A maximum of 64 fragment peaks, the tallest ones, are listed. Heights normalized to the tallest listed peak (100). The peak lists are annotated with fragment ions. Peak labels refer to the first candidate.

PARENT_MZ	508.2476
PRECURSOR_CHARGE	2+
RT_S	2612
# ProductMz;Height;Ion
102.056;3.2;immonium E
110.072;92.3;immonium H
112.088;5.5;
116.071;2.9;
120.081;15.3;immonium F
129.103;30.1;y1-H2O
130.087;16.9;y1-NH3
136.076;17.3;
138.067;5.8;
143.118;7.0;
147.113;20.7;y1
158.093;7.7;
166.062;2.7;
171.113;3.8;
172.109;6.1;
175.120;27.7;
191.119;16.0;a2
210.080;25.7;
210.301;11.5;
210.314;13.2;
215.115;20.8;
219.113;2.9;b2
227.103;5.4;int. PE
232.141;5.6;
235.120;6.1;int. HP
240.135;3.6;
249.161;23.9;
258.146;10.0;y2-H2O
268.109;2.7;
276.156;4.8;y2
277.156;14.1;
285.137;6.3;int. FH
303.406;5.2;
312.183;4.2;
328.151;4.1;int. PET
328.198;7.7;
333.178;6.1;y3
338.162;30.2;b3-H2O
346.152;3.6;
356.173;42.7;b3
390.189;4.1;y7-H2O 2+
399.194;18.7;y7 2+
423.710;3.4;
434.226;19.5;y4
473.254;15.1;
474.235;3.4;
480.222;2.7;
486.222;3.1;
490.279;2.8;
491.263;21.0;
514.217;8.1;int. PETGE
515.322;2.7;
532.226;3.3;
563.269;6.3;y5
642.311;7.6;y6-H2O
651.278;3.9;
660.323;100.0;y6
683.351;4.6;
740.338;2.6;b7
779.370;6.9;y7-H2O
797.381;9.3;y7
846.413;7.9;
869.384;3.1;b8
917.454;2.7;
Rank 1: AFHPETGEK (very strong, 99%)
Formula: C45H66N12O15
Monoisotopic mass: 1014.4771 Da
Precursor mass error: +3.5 ppm
Bonds covered: 7 of 8
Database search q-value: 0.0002
Protein's organism: Drosophila melanogaster
Specificity: one end was not made by the enzyme
Stretches of unproven order: A1-F2

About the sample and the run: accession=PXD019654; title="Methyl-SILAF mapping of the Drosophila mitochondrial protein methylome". Organism: Drosophila melanogaster. Digest: trypsin. Tandem mass spectra were obtained by HCD.